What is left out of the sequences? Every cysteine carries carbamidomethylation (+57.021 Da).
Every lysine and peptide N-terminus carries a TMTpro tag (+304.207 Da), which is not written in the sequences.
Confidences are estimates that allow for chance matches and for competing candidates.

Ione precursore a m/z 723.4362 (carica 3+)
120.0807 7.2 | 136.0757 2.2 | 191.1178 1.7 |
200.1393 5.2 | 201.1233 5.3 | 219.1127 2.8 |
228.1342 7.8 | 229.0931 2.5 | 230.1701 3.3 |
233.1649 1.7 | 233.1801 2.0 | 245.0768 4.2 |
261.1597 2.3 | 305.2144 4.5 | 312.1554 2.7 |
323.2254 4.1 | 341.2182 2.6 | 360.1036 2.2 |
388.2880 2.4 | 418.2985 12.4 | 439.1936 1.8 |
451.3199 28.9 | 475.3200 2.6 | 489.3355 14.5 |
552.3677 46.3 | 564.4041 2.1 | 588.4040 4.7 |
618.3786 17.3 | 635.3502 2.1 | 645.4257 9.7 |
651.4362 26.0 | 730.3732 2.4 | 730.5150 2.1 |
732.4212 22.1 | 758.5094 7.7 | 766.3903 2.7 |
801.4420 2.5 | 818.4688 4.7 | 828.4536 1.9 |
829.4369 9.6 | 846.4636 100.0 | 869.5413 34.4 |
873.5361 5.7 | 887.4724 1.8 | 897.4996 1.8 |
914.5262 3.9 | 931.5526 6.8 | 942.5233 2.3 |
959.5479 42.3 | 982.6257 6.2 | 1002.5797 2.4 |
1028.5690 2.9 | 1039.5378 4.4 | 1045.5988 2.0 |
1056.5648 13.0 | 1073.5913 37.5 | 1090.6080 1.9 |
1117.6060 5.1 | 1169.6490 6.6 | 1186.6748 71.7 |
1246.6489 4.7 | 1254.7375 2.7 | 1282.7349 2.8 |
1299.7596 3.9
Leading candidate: LAENNINLIFAVTK
ID confidence: 99%
Chemical formula: C87[13C]14H168N20[15N]4O27; Calculated monoisotopic mass: 2167.2862 Da; Precursor error: +0.3 ppm; Backbone bonds with an ion: 12 of 13; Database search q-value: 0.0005
Peaks accounted for: 120.0807 Imm-F, 191.1178 internal-FA-CO, 200.1393 internal-NI-CO, 201.1233 internal-VT, 219.1127 internal-FA, 228.1342 internal-NI, 229.0931 internal-NN, 233.1649 internal-IF-CO, 261.1597 internal-IF, 305.2144 cleaved tag, 341.2182 internal-INL, 418.2985 b1, 451.3199 y1, 489.3355 b2, 552.3677 y2, 618.3786 b3, 651.4362 y3, 732.4212 b4, 818.4688 a5, 828.4536 b5-H2O, 829.4369 b5-NH3, 846.4636 b5, 869.5413 y5, 931.5526 a6, 942.5233 b6-NH3, 959.5479 b6, 982.6257 y6, 1045.5988 a7, 1056.5648 b7-NH3, 1073.5913 b7, 1169.6490 b8-NH3, 1186.6748 b8, 1282.7349 b9-NH3, 1299.7596 b9

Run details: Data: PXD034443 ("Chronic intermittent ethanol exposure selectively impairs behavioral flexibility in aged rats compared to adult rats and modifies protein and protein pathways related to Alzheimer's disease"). Biological source: Rattus norvegicus. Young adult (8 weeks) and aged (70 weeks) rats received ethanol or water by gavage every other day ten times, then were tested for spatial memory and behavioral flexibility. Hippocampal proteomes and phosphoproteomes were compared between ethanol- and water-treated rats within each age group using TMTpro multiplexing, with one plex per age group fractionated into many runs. Enzyme: trypsin. Spectra from Q Exactive HF.